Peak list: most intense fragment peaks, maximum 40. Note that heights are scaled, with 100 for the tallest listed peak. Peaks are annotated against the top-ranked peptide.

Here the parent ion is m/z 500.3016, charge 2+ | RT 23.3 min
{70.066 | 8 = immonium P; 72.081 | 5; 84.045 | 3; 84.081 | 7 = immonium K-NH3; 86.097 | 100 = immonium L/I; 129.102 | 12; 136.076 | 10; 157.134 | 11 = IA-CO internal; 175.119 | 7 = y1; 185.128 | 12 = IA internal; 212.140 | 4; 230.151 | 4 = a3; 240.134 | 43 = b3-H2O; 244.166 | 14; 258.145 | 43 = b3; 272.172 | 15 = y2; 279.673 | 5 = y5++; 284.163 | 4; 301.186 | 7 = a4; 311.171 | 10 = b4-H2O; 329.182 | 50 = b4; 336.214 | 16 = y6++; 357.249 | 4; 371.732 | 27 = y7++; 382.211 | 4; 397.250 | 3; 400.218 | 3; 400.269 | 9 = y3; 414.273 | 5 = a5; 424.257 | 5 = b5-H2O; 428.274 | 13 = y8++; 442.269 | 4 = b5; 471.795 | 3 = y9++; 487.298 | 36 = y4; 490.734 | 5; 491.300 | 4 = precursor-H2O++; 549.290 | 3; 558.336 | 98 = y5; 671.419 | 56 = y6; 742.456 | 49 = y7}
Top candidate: GSIAIASKPR
Posterior probability: 99%
Chemical formula: C43H78N14O13
Monoisotopic mass: 998.5873 Da
Precursor mass error: +1.4 ppm
Matched intensity: 90%
Bonds covered: 9 of 9
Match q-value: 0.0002
Taxon: Bos taurus
Neutral mass: 998.589 Da
Peptide ends: one end was not made by the enzyme
Order taken from the database: none

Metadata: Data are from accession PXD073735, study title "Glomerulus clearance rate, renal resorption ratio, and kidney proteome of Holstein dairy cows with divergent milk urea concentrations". Organism: Bos taurus. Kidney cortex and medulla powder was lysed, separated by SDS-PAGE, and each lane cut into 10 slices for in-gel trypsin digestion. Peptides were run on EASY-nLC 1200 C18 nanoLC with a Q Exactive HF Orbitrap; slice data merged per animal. Experimental condition: strain: German Holstein; material: kidney cortex and medulla; medium: total mixed ration, 15% crude protein. Proteins were cut into peptides with trypsin. Instrument for these spectra: Q Exactive HF.